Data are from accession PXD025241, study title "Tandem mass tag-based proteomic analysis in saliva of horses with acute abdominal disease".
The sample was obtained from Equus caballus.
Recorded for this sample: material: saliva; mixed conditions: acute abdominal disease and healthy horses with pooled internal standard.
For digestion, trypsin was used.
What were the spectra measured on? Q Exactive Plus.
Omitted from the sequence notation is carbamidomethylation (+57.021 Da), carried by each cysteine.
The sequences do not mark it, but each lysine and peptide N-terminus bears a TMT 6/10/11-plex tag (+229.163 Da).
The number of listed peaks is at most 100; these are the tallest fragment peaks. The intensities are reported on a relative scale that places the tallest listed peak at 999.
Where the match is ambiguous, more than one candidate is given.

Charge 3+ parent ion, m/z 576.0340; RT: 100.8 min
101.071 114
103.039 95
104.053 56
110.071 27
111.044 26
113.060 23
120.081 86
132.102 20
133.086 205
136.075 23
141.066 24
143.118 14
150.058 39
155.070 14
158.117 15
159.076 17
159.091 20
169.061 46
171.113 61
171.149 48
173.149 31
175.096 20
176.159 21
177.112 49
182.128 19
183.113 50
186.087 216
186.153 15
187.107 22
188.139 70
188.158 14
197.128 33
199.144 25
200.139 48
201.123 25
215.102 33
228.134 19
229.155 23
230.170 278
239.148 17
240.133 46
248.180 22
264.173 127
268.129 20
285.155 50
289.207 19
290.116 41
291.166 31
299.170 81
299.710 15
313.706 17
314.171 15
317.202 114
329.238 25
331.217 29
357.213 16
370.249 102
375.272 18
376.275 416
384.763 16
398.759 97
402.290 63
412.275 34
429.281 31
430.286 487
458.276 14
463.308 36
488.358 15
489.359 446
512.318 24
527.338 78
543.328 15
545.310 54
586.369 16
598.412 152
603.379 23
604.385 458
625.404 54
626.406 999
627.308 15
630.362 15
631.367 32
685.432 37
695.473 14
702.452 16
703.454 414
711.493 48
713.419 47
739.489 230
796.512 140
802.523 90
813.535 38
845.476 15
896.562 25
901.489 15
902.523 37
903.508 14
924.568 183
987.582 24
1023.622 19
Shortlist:
* SLPVIGQVVDLK [99%]
Mods: only the fixed ones
Molecular formula: C74[13C]8H142N16[15N]2O21
Error: -0.2 ppm
Share of listed intensity explained: 70%
Cleavages seen: 11 of 11
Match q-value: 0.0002
Observed mass: 1725.080 Da
Peptide ends: one end was not made by the enzyme
Residues the ladder does not order: none
Explained peaks: 101.071 [immonium Q], 143.118 [internal IG-CO], 171.113 [internal IG], 171.149 [internal VV-CO], 186.087 [internal GQ], 187.107 [internal VD-CO], 197.128 [internal PV], 199.144 [internal VV], 200.139 [internal QV-CO], 215.102 [internal VD], 228.134 [internal QV], 230.170 [cleaved tag], 285.155 [internal GQV], 289.207 [a1], 299.170 [internal IGQ], 314.171 [internal VVD], 317.202 [b1], 376.275 [y1], 402.290 [a2], 412.275 [b2-H2O], 430.286 [b2], 489.359 [y2], 527.338 [b3], 598.412 [a4], 604.385 [y3], 626.406 [b4], 703.454 [y4], 711.493 [a5], 739.489 [b5], 796.512 [b6], 802.523 [y5], 924.568 [b7]